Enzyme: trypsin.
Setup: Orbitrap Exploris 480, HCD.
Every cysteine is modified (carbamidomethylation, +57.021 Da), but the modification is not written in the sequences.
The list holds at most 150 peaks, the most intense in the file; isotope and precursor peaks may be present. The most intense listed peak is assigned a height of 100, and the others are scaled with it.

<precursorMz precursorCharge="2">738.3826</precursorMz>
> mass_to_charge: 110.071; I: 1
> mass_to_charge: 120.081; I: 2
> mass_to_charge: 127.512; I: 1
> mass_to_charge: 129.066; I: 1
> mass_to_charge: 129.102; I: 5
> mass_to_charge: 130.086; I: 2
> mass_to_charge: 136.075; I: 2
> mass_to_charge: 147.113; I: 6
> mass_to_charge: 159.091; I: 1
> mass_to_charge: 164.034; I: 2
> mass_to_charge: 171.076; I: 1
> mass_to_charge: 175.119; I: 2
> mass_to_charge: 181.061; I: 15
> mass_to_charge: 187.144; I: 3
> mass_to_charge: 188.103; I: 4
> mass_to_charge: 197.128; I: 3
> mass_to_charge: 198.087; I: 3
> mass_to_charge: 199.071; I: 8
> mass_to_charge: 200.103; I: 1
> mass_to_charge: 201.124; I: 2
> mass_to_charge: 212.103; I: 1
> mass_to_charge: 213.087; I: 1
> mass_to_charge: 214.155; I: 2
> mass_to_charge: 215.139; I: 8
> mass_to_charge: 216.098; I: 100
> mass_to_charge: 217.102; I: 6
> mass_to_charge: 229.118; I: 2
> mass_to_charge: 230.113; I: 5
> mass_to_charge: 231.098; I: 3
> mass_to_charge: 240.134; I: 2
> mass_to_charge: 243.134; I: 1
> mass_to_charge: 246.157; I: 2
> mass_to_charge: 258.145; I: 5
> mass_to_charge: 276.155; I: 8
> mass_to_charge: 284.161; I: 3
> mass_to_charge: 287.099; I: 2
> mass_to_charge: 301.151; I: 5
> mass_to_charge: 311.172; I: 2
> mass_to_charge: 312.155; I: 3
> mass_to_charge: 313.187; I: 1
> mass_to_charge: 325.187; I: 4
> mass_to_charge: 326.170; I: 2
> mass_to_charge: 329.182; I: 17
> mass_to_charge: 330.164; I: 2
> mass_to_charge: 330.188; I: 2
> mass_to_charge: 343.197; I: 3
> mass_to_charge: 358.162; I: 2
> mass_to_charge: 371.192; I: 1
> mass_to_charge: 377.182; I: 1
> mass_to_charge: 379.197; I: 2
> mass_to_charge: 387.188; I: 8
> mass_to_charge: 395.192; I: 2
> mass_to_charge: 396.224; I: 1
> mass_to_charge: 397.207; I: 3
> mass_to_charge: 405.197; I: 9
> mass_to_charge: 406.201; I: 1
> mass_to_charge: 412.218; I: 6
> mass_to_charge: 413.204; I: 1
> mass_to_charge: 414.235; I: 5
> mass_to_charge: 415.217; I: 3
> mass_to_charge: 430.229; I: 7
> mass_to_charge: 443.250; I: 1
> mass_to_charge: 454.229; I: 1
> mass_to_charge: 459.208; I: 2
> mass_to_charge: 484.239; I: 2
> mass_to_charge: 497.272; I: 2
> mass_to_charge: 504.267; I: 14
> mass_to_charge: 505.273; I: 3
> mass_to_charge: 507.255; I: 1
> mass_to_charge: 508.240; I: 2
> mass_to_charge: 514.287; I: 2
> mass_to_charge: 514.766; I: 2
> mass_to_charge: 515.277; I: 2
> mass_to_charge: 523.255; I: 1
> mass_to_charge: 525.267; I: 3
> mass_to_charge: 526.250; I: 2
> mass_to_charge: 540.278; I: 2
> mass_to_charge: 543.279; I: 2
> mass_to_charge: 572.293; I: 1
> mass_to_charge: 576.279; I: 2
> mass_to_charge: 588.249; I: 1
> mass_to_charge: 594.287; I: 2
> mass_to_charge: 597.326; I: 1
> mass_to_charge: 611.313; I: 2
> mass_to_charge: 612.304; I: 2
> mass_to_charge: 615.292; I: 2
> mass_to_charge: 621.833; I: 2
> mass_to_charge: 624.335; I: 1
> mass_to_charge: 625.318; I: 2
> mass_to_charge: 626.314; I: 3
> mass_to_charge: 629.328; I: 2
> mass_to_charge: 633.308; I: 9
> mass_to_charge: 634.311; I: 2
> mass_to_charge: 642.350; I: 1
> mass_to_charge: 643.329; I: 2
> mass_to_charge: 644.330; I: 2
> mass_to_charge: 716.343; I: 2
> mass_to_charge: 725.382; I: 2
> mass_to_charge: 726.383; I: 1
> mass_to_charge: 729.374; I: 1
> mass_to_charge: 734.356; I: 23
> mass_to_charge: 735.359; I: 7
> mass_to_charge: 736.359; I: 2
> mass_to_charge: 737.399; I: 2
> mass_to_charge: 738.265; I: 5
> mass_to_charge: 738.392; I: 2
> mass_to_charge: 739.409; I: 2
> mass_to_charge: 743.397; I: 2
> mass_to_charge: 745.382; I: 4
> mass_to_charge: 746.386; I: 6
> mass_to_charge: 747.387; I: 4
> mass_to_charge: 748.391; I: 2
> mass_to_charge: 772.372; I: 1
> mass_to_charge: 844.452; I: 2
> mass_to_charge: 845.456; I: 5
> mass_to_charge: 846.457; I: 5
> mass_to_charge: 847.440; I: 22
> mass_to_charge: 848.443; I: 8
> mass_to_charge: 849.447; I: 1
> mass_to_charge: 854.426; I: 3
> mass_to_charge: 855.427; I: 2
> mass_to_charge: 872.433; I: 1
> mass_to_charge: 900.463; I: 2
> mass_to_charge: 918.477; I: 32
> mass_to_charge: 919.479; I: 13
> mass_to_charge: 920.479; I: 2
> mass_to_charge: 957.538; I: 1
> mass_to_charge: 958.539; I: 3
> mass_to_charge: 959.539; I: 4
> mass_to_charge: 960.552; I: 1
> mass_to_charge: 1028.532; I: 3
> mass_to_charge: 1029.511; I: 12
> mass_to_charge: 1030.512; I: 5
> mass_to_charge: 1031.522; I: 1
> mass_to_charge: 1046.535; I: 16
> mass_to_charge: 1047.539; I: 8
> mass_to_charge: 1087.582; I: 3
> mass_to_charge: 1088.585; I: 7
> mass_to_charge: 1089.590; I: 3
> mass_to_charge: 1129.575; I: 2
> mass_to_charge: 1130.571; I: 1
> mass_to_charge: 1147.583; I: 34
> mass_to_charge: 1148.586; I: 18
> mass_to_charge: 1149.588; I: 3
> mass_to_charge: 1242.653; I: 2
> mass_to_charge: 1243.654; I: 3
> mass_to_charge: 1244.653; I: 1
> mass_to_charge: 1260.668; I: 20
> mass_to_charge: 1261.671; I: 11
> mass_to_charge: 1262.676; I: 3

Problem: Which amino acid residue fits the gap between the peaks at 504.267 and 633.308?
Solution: The two peaks differ by 129.041; this matches glutamate (E), residue mass 129.043.

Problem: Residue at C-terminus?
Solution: The residue is lysine (K).

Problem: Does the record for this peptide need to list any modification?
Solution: No, none.

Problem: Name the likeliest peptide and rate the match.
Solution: SQLTQALTEVEEK, high, 99%

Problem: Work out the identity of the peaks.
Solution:
* 129.102 = y1-18
* 130.086 = y1-17
* 147.113 = y1
* 187.144 = internal LT-28
* 188.103 = a2
* 197.128 = internal LT-18
* 198.087 = b2-18
* 199.071 = b2-17
* 200.103 = internal QA
* 201.124 = internal EV-28
* 212.103 = internal TQ-18
* 213.087 = internal TE-18
* 215.139 = internal LT
* 216.098 = b2
* 217.102 = b2 isotope
* 229.118 = internal EV
* 230.113 = internal TQ
* 231.098 = internal TE
* 258.145 = y2-18
* 276.155 = y2
* 301.151 = internal TQA
* 311.172 = b3-18
* 312.155 = b3-17
* 313.187 = internal QAL
* 325.187 = internal QLT-18
* 329.182 = b3
* 330.164 = internal TEV
* 330.188 = b3 isotope
* 343.197 = internal QLT
* 358.162 = internal EVE
* 387.188 = y3-18
* 405.197 = y3
* 406.201 = y3 isotope
* 412.218 = b4-18
* 413.204 = b4-17
* 414.235 = internal LTQA
* 415.217 = y7-18(2+)
* 430.229 = b4
* 443.250 = internal LTEV
* 459.208 = internal TEVE
* 504.267 = y4
* 505.273 = y4 isotope
* 514.766 = y9-18(2+)
* 540.278 = b5-18
* 611.313 = b6-18
* 612.304 = b6-17
* 615.292 = y5-18
* 621.833 = y11-18(2+)
* 629.328 = b6
* 633.308 = y5
* 634.311 = y5 isotope
* 716.343 = y6-18
* 725.382 = b7-17
* 726.383 = b7-17 isotope
* 729.374 = precursor-18(2+)
* 734.356 = y6
* 735.359 = y6 isotope
* 736.359 = y6 2nd isotope
* 847.440 = y7
* 848.443 = y7 isotope
* 849.447 = y7 2nd isotope
* 900.463 = y8-18
* 918.477 = y8
* 919.479 = y8 isotope
* 920.479 = y8 2nd isotope
* 1028.532 = y9-18
* 1029.511 = y9-17
* 1030.512 = y9-17 isotope
* 1031.522 = y9-17 2nd isotope
* 1046.535 = y9
* 1047.539 = y9 isotope
* 1129.575 = y10-18
* 1130.571 = y10-18 isotope
* 1147.583 = y10
* 1148.586 = y10 isotope
* 1149.588 = y10 2nd isotope
* 1242.653 = y11-18
* 1243.654 = y11-18 isotope
* 1244.653 = y11-18 2nd isotope
* 1260.668 = y11
* 1261.671 = y11 isotope
* 1262.676 = y11 2nd isotope

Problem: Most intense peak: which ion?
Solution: mz=216.098; ion=b2; description=the first 2 residues (SQ), charge 1+

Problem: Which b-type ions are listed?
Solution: b2, b3, b4 and b6.